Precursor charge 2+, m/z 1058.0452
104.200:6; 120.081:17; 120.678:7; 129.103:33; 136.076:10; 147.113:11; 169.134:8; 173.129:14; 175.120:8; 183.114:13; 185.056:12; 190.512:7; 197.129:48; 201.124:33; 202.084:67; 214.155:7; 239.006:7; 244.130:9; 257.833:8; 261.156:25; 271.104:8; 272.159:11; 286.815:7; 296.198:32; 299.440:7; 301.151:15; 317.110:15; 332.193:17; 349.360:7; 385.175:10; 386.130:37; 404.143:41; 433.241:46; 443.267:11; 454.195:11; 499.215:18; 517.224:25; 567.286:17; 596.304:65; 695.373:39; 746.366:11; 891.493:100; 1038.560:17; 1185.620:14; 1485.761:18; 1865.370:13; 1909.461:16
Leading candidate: LSNSDISGGVFFPVVYTANK
ID confidence: 99%
Theoretical neutral mass: 2114.0684 Da | Error: +3.5 ppm | Matched intensity: 79% | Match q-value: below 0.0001 | Protein match: Uncharacterized protein (FUT82_15435, A0A0B7GUU1) | Protein positions: 487-506 | Order taken from the database: L1-S2, N3-D5, S7-V10, P13-V14
Fragment assignments:
imm. F	120.081
y1-H2O	129.103
imm. Y	136.076
y1	147.113
int. PV-CO	169.134
a2	173.129
b2-H2O	183.114
int. PV	197.129
b2	201.124
int. SN	202.084
y2-NH3	244.130
y2	261.156
int. PVV	296.198
int. SGGV	301.151
int. NSD	317.110
y3	332.193
b4-NH3	385.175
int. SNSD	404.143
y4	433.241
int. FPVV	443.267
b5-H2O	499.215
b5	517.224
y5	596.304
y6	695.373
y8	891.493
y9	1038.560
y10	1185.620
y14	1485.761

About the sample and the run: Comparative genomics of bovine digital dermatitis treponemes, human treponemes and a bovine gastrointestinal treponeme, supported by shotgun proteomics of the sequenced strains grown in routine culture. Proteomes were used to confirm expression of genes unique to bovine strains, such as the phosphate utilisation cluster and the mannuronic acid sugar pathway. Recorded for this sample: material: cell pellet. Protease for the digest: trypsin. Acquisition instrument: Q Exactive.